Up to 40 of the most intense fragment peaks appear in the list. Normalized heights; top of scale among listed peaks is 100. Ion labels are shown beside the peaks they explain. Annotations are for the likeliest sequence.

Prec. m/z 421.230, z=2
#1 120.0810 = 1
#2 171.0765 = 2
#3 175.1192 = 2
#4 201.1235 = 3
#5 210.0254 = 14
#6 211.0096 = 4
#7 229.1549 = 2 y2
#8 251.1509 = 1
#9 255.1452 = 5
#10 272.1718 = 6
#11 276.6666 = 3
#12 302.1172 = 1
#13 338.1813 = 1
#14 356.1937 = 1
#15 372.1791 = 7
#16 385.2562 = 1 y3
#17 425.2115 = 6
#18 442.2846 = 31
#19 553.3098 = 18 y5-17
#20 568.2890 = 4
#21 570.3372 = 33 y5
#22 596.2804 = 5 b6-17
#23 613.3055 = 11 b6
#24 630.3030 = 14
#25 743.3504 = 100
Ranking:
#1 SSPQGRPL [very high]
Formula: C35H60N12O12; Calculated monoisotopic mass: 840.4454 Da; Share of listed intensity explained: 26%; Cleavages seen: 3 of 7; Observed mass: 840.445 Da; Residues the ladder does not order: S1-P3, Q4-G5, P7-L8

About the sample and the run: Sample organism: Homo sapiens. The study asks whether the tumor extracellular matrix directly educates tumor-associated macrophage phenotypes in ovarian cancer omental metastasis. Patient metastatic tissues were decellularized, and their ECM composition was profiled by ECM-focused proteomics; these profiles were grouped into ECM composition groups and related to disease score and immune cell counts. Monocytes were then cultured on the decellularized tissues. Decellularized tissue sections; ECM enriched, solubilized in 8 M urea, reduced, alkylated, Lys-C and trypsin digested; label-free nanoUPLC-MS/MS (Orbitrap), Mascot search. Sample details: clinical group: ovarian cancer metastasis; extract: ECM enrichment, urea solubilization, trypsin digest. Proteolysis was carried out with trypsin. Analysis was carried out on Q Exactive.